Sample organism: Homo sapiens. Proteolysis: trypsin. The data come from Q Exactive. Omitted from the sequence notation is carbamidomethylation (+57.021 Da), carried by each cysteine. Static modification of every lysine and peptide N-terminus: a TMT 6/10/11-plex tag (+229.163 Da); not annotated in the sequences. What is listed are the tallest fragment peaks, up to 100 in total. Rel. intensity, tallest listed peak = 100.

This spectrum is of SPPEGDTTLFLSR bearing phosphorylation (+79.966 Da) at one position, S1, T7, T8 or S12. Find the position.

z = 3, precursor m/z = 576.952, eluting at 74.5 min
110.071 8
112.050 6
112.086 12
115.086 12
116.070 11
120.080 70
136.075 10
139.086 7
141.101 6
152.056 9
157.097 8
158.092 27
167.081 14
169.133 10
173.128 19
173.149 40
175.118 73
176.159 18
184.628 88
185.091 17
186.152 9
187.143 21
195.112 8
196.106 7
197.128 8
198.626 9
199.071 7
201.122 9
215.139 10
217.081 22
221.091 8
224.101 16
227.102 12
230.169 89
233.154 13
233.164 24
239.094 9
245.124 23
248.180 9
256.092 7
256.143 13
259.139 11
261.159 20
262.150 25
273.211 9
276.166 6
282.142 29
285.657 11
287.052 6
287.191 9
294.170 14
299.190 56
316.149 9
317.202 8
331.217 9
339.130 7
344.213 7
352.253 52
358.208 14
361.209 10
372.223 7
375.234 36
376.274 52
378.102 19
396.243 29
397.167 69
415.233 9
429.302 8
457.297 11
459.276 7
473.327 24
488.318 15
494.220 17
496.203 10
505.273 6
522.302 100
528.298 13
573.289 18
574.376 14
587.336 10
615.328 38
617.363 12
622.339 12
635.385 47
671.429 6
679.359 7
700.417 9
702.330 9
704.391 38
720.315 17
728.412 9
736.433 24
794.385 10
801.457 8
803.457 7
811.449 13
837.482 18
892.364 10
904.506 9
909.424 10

Looking at b_1+ at 397.167, b_4+ at 720.315 and y_7+ at 837.482, the match is with S1, not with T7. Judged by b_1+ at 397.167, y_6+ at 736.433 and y_7+ at 837.482, the fit is to S1 and not to T8. A fit to b_1+ at 397.167, y_4+ at 522.302 and y_5+ at 635.385 is obtained with S1 and not with S12. The modification is located at S1, i.e. S(+79.97)PPEGDTTLFLSR.

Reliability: 0.99
Assigned peaks: 175.118 is y_1+ | 262.150 is y_2+ | 375.234 is y_3+ | 522.302 is y_4+ | 635.385 is y_5+ | 736.433 is y_6+ | 837.482 is y_7+ | 505.273 is y_9++ | 397.167 is b_1+ | 494.220 is b_2+ | 720.315 is b_4+ | 892.364 is b_6+ | 158.092 is y_1-NH3+ | 245.124 is y_2-NH3+ | 358.208 is y_3-NH3+ | 396.243 is b_2-H3PO4+ | 622.339 is b_4-H3PO4+ | 679.359 is b_5-H3PO4+ | 794.385 is b_6-H3PO4+ | 496.203 is internal-PPEGD | 112.086 is immonium R-NH3 | 120.080 is immonium F | 230.169 is whole tag